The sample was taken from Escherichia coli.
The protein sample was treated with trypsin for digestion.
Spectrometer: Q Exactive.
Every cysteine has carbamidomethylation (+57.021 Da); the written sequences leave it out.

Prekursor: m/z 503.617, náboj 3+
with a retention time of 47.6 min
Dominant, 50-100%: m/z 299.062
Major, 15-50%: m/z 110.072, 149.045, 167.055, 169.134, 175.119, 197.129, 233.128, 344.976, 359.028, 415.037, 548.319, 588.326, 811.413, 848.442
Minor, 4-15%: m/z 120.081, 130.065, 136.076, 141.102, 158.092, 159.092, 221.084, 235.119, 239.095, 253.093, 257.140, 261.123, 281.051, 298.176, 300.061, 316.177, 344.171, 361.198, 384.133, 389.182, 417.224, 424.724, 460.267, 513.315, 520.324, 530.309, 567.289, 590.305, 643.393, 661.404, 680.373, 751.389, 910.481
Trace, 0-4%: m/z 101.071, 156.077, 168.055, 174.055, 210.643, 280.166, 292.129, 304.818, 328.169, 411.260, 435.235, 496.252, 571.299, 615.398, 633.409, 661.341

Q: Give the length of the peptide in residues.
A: 12 residues in total.

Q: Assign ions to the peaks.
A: 175.12 y1 +R, 361.20 y2 +W, 460.27 y3 +V, 588.33 y4 +Q, 751.39 y5 +Y, 848.44 y6 +P, 424.72 y6^2, 235.12 b2 +HP, 435.24 b4 +VT, 548.32 b5 +L, 661.40 b6 +L, 158.09 y1-NH3, 344.17 y2-NH3, 571.30 y4-NH3, 316.18 b3-H2O, 417.22 b4-H2O, 530.31 b5-H2O, 643.39 b6-H2O, 520.32 a5, 633.41 a6, 280.17 internal-PVT-H2O, 298.18 internal-PVT, 389.18 internal-PYQ, 411.26 internal-PVTL, 101.07 imm. Q, 110.07 imm. H, 136.08 imm. Y, 159.09 imm. W

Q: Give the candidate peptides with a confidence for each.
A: HPVTLLPYQVWR, probability 0.99

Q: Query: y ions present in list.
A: y1, y2, y3, y4, y5 and y6.

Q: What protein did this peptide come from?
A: Protease 2 (ptrB, P24555), residues 192 to 203.